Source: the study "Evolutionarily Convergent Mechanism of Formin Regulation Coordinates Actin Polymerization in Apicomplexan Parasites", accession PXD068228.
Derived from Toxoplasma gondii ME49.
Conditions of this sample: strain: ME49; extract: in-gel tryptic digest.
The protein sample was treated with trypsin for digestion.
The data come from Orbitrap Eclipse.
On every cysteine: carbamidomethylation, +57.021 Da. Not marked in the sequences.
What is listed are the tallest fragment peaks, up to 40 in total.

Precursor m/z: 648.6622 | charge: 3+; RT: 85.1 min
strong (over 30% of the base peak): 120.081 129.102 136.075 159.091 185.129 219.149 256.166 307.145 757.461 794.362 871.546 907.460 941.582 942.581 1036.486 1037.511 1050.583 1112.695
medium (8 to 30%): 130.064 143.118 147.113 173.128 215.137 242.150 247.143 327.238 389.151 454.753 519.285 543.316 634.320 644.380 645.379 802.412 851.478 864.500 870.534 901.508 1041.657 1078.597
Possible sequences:
1. TKHELWLELCDLVCK (fairly confident)
Elemental formula: C86H138N22O25S2
Theoretical neutral mass: 1942.9645 Da
Share of listed intensity explained: 22%
Cleavages seen: 5 of 14
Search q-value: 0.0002
Precursor neutral mass: 1942.965 Da
Residues whose order the peaks leave open: T1-L7, E8-L9, D11-V13
Ions assigned: 129.102 = y1-H2O; 147.113 = y1; 159.091 = imm. W; 307.145 = y2; 454.753 = b7++; 634.320 = y5; 794.362 = y6; 1036.486 = y8